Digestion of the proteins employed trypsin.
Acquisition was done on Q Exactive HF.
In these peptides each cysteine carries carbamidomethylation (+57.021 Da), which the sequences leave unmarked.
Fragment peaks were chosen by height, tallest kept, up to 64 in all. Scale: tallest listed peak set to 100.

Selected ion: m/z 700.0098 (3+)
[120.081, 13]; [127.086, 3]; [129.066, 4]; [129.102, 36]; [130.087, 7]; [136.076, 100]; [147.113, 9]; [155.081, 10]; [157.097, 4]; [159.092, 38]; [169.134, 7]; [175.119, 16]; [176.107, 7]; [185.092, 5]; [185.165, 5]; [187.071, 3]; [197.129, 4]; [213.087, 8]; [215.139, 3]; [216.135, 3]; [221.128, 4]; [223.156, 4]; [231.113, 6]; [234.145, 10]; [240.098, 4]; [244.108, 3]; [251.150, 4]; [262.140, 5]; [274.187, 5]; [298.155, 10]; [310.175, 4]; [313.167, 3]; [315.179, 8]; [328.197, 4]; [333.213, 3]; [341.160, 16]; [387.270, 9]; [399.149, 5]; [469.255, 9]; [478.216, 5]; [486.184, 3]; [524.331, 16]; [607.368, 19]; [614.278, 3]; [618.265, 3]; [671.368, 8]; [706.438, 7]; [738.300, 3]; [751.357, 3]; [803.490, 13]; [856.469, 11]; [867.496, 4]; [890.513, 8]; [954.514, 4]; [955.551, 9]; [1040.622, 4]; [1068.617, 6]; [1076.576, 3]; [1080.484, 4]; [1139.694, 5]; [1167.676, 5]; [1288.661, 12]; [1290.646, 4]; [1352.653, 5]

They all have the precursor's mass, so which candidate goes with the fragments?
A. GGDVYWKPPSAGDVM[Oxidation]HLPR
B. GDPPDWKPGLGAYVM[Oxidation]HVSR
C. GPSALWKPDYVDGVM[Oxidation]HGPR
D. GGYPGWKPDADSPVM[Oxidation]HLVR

Answer: D
Compare the matched b and y ions: 1 for A, 1 for B, 2 for C and 9 for D.

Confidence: 0.99
Assignments: 136.08 (Y immonium); 159.09 (W immonium); 607.37 (y5-CH4SO); 341.16 (internal-PGW); 175.12 (y1); 524.33 (y4); 803.49 (y7-CH4SO); 1288.66 (y12-CH4SO); 469.26 (y8-NH3^2); 387.27 (y3); 890.51 (y8-CH4SO); 671.37 (y5); 706.44 (y6-CH4SO); 274.19 (y2); 399.15 (internal-PDAD); 1352.65 (y12); 867.50 (y7); 954.51 (y8); 1076.58 (y10-CH4SO); 618.27 (b6); 486.18 (internal-PDADS)